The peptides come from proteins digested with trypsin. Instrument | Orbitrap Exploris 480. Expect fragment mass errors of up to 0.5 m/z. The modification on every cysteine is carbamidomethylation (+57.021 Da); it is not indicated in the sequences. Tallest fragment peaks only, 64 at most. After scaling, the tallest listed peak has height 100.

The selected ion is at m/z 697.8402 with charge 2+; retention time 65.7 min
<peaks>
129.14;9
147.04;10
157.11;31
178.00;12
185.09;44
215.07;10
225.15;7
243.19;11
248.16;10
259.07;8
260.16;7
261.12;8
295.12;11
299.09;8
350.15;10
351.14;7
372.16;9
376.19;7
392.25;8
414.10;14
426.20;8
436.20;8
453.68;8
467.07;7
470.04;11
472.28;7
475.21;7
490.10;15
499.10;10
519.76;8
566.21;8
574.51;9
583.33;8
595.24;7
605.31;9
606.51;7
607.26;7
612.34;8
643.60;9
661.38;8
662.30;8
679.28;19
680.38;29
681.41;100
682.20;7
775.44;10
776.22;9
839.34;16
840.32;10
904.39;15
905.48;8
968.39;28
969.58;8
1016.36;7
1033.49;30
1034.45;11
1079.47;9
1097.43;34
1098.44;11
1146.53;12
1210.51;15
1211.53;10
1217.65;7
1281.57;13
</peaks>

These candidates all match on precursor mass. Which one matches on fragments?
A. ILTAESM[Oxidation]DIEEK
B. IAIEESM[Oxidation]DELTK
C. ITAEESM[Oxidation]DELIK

B. Tally of matched b and y ions: 3 for A, 14 for B and 5 for C.

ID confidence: 99%
Interpreted peaks: 185.09 (b2); 1097.43 (y9); 157.11 (a2); 968.39 (y8); 839.34 (y7); 1210.51 (y10); 1281.57 (y11); 1098.44 (y9 13C); 1034.45 (b9); 840.32 (y7 13C); 1211.53 (y10 13C); 248.16 (y2); 147.04 (y1); 1079.47 (y9-H2O); 129.14 (y1-H2O); 605.31 (y5); 969.58 (y8 13C); 1016.36 (b9-H2O); 472.28 (y4-H2O)